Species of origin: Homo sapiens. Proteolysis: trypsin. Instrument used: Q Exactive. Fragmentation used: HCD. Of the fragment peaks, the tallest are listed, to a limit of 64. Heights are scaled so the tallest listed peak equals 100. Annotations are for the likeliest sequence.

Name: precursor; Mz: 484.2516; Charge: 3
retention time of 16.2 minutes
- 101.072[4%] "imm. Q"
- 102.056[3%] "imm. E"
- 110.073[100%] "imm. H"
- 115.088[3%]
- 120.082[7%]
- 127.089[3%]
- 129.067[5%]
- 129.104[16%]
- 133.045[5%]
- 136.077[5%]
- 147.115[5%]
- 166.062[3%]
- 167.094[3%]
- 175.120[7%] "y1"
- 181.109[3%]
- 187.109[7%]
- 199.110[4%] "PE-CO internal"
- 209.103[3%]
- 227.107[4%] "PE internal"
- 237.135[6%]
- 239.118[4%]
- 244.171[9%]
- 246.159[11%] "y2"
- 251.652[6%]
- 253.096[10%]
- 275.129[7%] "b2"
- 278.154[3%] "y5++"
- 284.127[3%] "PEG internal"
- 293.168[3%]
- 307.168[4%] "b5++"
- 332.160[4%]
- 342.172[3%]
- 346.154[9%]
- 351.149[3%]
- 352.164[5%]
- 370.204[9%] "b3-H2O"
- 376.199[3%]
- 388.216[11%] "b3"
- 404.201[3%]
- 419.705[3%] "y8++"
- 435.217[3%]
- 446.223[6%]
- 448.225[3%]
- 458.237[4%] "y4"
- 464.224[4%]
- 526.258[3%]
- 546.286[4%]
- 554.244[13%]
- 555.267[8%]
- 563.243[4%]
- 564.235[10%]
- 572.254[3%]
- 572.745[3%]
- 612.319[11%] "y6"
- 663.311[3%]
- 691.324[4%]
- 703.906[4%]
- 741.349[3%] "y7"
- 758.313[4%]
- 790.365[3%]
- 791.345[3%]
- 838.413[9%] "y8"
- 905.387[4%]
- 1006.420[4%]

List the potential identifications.
HHLPQPEGPPDAR
Certainty: confident
Could also be: nothing close
Probably mixed in: HDVMAHVHTFGHC[Carbamidomethyl]C[Carbamidomethyl]PK/4 at m/z 483.97, with 147.115 = y1, 244.171 = y2, 253.096 = b2, 352.164 = b3, 404.201 = y3, 554.244 = b5, 564.235 = y4, 758.313 = y6, 905.387 = y7